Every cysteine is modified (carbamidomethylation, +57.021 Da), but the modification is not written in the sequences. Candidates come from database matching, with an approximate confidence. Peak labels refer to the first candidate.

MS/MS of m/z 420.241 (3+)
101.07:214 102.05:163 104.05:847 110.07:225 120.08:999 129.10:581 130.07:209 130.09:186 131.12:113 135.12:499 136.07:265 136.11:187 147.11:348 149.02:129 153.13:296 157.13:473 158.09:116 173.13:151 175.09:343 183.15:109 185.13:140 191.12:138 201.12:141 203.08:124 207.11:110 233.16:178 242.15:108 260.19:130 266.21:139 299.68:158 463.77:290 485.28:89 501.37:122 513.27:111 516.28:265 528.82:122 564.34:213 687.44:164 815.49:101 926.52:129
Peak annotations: 101.07 = Q immonium, 104.05 = M immonium, 129.10 = y1-H2O, 130.09 = y1-NH3, 147.11 = y1, 175.09 = a2, 203.08 = b2, 260.19 = y2, 463.77 = y8-NH3++, 501.37 = y4, 528.82 = y9++, 564.34 = y10++, 687.44 = y6, 815.49 = y7, 926.52 = y8-NH3
Likeliest peptide: MAIQQADKLLK
Conf.: 99%
Alternatives: -
Modifications: none
Formula: C55H99N15O16S
Monoisotopic mass: 1257.7115 Da
Cleavages seen: 7 of 10
Protein match: N-alpha-acetyltransferase 25, NatB auxiliary subunit (NAA25, Q14CX7)
Location: 29-39
Observed mass: 1257.701 Da
Residues whose order the peaks leave open: I3-Q4, A6-D7, K8-L9

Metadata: Organism of origin: Homo sapiens. Protease: trypsin. The spectra were recorded with HCD fragmentation.